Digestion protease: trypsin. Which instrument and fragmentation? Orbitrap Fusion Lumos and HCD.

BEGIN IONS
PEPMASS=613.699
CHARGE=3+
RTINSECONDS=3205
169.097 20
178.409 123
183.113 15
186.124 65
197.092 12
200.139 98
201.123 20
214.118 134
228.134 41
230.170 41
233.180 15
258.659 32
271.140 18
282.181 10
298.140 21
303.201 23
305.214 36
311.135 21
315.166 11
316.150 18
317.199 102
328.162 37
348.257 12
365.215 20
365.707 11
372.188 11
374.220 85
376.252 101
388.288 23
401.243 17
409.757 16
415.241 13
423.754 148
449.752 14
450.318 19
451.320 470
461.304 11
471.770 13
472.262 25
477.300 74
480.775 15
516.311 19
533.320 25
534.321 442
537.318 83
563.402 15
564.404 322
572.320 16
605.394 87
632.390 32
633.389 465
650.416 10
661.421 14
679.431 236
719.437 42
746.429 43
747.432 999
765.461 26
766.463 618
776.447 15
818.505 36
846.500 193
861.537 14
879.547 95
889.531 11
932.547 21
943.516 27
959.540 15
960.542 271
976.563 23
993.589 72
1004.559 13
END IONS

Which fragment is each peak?
| m/z | ion |
|---|---|
| 451.320 | y1 +K[+304.2071] |
| 564.404 | y2 +L |
| 679.431 | y3 +D |
| 766.463 | y4 +S |
| 879.547 | y5 +I |
| 993.589 | y6 +N |
| 376.252 | b1 +[+304.2071]-A |
| 477.300 | b2 +T |
| 534.321 | b3 +G |
| 633.389 | b4 +V |
| 747.432 | b5 +N |
| 846.500 | b6 +V |
| 960.542 | b7 +N |
| 661.421 | y3-H2O |
| 861.537 | y5-H2O |
| 976.563 | y6-NH3 |
| 516.311 | b3-H2O |
| 943.516 | b7-NH3 |
| 348.257 | a1 |
| 605.394 | a4 |
| 719.437 | a5 |
| 818.505 | a6 |
| 932.547 | a7 |
| 183.113 | int(IS-H2O) |
| 186.124 | int(VN-CO) |
| 200.139 | int(NI-CO) |
| 201.123 | int(IS) |
| 214.118 | int(VN) |
| 228.134 | int(NI) |
| 271.140 | int(GVN) |
| 298.140 | int(ISD-H2O) |
| 315.166 | int(NIS) |
| 316.150 | int(ISD) |
| 328.162 | int(NVN) |
| 372.188 | int(TGVN) |
| 305.214 | intact tag |

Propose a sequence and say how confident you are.
[+304.2071]-ATGVNVNISDLK[+304.2071], almost certain, 99%

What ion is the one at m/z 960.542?
The peak at m/z 960.542 is the ion b7, which here means the first 7 residues (ATGVNVN), charge 1+.

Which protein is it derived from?
Lysophospholipase D GDPD1 (GDPD1, Q8N9F7), residues 94 to 105.

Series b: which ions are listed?
b1, b2, b3, b4, b5, b6 and b7.